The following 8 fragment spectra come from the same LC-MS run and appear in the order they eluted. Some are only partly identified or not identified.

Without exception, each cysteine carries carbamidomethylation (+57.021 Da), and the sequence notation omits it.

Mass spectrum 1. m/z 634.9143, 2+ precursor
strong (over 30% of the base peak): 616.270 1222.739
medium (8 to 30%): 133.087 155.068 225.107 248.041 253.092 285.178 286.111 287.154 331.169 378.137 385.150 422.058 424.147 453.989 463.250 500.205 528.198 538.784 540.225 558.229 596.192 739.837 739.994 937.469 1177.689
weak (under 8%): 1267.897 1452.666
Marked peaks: no assignments
What it could be: none found
Measured neutral mass: 1267.814 Da

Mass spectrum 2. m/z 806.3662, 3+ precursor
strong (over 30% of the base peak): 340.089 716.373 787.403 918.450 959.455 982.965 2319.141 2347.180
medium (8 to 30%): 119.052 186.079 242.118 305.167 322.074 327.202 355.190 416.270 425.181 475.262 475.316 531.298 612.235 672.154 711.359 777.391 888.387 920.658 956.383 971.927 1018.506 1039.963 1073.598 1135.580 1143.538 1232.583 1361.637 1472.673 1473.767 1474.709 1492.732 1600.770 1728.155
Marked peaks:
| m/z | ion |
|---|---|
| 711.36 | y14(2+) |
| 1492.73 | y15 |
| 918.45 | y18(2+) |
| 982.97 | y19(2+) |
| 340.09 | b3 |
| 971.93 | b18(2+) |
| 1474.71 | y15-H2O |
| 787.40 | y16-H2O(2+) |
| 242.12 | b3-H3PO4 |
| 322.07 | b3-H2O |
| 1039.96 | b20-H2O(2+) |
What it could be:
  S[Phospho]ATIEEDVASISGRPFSDPGSSK, probability 85%
  SAT[Phospho]IEEDVASISGRPFSDPGSSK, probability 5%
Same sequence; the site is what is uncertain.
Chemical formula: C98H158N27O42P; Calculated monoisotopic mass: 2416.0795 Da; Measured neutral mass: 2416.077 Da

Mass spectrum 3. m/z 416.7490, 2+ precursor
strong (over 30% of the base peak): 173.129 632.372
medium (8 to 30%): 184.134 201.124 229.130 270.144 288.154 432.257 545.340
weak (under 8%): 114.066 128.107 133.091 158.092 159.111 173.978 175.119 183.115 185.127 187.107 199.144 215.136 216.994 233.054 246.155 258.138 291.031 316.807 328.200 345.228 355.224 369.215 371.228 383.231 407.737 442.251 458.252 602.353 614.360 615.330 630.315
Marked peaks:
| m/z | ion |
|---|---|
| 175.12 | y1 |
| 246.16 | y2 |
| 345.23 | y3 |
| 432.26 | y4 |
| 545.34 | y5 |
| 632.37 | y6 |
| 201.12 | b2 |
| 288.15 | b3 |
| 158.09 | y1-NH3 |
| 229.13 | y2-NH3 |
| 328.20 | y3-NH3 |
| 614.36 | y6-H2O |
| 183.12 | b2-H2O |
| 270.14 | b3-H2O |
| 383.23 | b4-H2O |
| 173.13 | a2 |
| 407.74 | p-H2O(2+) |
| 187.11 | internal-SV |
| 371.23 | internal-ISVA |
What it could be:
  SISISVAR, probability 98%
Chemical formula: C35H65N11O12; Calculated monoisotopic mass: 831.4814 Da; Measured neutral mass: 831.483 Da

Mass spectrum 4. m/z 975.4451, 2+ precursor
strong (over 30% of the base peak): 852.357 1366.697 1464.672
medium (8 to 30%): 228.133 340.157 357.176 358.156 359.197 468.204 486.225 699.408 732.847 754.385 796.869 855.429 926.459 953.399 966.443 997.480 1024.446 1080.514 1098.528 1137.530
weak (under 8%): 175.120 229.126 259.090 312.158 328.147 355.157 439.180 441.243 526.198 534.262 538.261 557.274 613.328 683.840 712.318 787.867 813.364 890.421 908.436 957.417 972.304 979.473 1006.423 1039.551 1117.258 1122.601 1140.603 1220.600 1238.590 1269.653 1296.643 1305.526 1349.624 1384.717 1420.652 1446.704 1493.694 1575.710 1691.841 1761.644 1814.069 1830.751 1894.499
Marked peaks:
| m/z | ion |
|---|---|
| 175.12 | y1 |
| 526.20 | y4 |
| 852.36 | y7 |
| 953.40 | y8 |
| 1024.45 | y9 |
| 1137.53 | y10 |
| 1238.59 | y11 |
| 1464.67 | y13 |
| 732.85 | y13(2+) |
| 796.87 | y14(2+) |
| 259.09 | b2 |
| 358.16 | b3 |
| 486.23 | b4 |
| 712.32 | b6 |
| 813.36 | b7 |
| 926.46 | b8 |
| 997.48 | b9 |
| 1098.53 | b10 |
| 1296.64 | b12 |
| 754.39 | y7-H3PO4 |
| 855.43 | y8-H3PO4 |
| 1006.42 | y9-H2O |
| 1039.55 | y10-H3PO4 |
| 1140.60 | y11-H3PO4 |
| 1269.65 | y12-H3PO4 |
| 1349.62 | y12-H2O |
| 1366.70 | y13-H3PO4 |
| 683.84 | y13-H3PO4(2+) |
| 1575.71 | y14-NH3 |
| 787.87 | y14-H2O(2+) |
| 468.20 | b4-H2O |
| 908.44 | b8-H2O |
| 979.47 | b9-H2O |
| 1080.51 | b10-H2O |
| 1493.69 | b14-H3PO4 |
| 966.44 | p-H2O(2+) |
| 228.13 | internal-VQ |
| 357.18 | internal-EVQ |
What it could be:
  EEVQPETLATPTQS[Phospho]PSR, probability 90%
Chemical formula: C78H129N22O34P; Calculated monoisotopic mass: 1948.8779 Da; Measured neutral mass: 1948.876 Da

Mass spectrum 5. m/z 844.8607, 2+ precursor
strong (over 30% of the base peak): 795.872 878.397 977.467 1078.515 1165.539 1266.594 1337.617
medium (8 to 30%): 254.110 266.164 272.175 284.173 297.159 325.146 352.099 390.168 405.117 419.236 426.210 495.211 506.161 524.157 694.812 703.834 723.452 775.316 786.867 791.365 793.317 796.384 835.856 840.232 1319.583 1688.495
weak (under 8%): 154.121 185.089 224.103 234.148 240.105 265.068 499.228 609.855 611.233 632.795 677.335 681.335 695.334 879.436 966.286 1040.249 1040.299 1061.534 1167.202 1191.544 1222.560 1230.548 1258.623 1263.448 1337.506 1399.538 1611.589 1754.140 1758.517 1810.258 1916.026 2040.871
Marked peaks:
| m/z | ion |
|---|---|
| 272.18 | y2 |
| 419.24 | y3 |
| 677.34 | y5 |
| 791.37 | y6 |
| 878.40 | y7 |
| 977.47 | y8 |
| 1078.52 | y9 |
| 1165.54 | y10 |
| 1266.59 | y11 |
| 1337.62 | y12 |
| 185.09 | b2 |
| 703.83 | y13-H3PO4(2+) |
| 254.11 | b3-H3PO4 |
| 325.15 | b4-H3PO4 |
| 405.12 | b4-H2O |
| 506.16 | b5-H2O |
| 793.32 | b8-H2O |
| 1319.58 | b13-H3PO4 |
| 1399.54 | b13-H2O |
| 795.87 | p-H3PO4(2+) |
| 835.86 | p-H2O(2+) |
What it could be:
  SPS[Phospho]ATSTVSNEEFPR, probability 65%
  S[Phospho]PSATSTVSNEEFPR, probability 30%
Same sequence; the site is what is uncertain.
Measured neutral mass: 1687.707 Da

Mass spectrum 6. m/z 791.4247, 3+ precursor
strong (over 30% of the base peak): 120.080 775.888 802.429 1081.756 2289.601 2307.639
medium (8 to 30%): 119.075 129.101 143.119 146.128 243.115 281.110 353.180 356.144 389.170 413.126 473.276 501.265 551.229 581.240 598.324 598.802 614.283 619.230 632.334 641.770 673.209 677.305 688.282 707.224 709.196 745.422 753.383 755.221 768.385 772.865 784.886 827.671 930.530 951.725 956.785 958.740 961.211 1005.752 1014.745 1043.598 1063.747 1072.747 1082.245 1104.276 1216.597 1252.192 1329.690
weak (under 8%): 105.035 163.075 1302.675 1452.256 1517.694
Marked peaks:
| m/z | ion |
|---|---|
| 632.33 | y6 |
| 745.42 | y7 |
| 802.43 | y8 |
| 1043.60 | y10 |
| 598.32 | b6 |
| 1216.60 | b11 |
| 1329.69 | b12 |
What it could be:
  NAGIELRPYDSILQGIDSLAAR, probability 80%
Measured neutral mass: 2371.252 Da

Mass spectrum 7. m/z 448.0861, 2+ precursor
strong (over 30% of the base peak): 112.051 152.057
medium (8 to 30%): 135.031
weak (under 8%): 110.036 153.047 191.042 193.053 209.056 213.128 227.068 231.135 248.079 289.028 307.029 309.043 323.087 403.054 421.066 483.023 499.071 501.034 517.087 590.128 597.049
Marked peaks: no assignments
What it could be: none found
Measured neutral mass: 894.158 Da

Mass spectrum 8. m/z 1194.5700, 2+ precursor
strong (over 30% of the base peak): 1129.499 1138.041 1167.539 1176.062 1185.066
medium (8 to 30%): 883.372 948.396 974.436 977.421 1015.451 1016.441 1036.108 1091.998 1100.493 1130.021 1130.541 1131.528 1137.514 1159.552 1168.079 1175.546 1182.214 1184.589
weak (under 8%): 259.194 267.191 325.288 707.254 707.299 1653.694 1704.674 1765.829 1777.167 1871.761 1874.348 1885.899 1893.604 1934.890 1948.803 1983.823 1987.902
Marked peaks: no assignments
What it could be: unidentified
Measured neutral mass: 2387.125 Da

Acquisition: Source species: Arabidopsis thaliana. Phosphopeptide-enriched protein digests from Arabidopsis plants analysed by LC-MS/MS on a TripleTOF 5600. Proteins were cut into peptides with trypsin. Spectrometer: TripleTOF 5600.